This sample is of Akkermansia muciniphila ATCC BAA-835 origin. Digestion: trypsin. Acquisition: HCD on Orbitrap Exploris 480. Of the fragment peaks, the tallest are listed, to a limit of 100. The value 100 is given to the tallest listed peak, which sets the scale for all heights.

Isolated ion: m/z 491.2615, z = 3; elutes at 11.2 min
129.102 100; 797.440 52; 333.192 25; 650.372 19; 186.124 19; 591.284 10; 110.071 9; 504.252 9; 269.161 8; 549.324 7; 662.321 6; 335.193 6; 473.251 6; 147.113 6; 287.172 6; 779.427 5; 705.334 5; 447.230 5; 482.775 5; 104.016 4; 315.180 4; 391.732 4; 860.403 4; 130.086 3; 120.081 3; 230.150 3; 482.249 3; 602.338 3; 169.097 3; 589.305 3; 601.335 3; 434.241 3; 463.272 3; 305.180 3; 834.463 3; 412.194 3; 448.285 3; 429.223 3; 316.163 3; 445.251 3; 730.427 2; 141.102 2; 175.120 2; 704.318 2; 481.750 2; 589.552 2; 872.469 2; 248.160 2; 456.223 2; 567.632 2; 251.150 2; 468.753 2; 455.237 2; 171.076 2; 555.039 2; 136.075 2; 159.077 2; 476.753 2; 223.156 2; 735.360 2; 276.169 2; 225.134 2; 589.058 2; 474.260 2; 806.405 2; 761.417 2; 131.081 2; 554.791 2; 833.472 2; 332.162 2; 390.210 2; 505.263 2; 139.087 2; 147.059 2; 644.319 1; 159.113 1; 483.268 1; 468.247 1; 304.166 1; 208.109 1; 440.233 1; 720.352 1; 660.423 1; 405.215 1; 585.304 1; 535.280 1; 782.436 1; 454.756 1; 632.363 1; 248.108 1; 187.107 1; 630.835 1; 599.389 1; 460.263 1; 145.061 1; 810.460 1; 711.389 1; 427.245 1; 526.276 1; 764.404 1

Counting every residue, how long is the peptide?
Peptide length = 15 residues.

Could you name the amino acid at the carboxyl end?
Arginine [R].

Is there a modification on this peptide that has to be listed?
None.

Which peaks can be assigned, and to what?
ion	m/z
imm F	120.081
imm Y	136.075
b2-NH3	169.097
y1	175.120
b2	186.124
b5-NH3^2	304.166
y3-H2O	315.180
y3-NH3	316.163
y3	333.192
y4	390.210
int(FSVA)	405.215
y5-H2O	429.223
y5	447.230
b4-NH3	460.263
y6	504.252
y7	591.284
y8-H2O	644.319
y8	662.321
b6	711.389
b7	810.460

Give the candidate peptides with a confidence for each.
GKKYFSVASGGGTGR (confidence 99%)
Probable co-eluting peptide: GKFTTLSTK, charge 2, m/z 491.78; its peaks: y1 147.113, y2 248.160, y3 335.193, b4 434.241, y5 549.324, y6 650.372, y7 797.440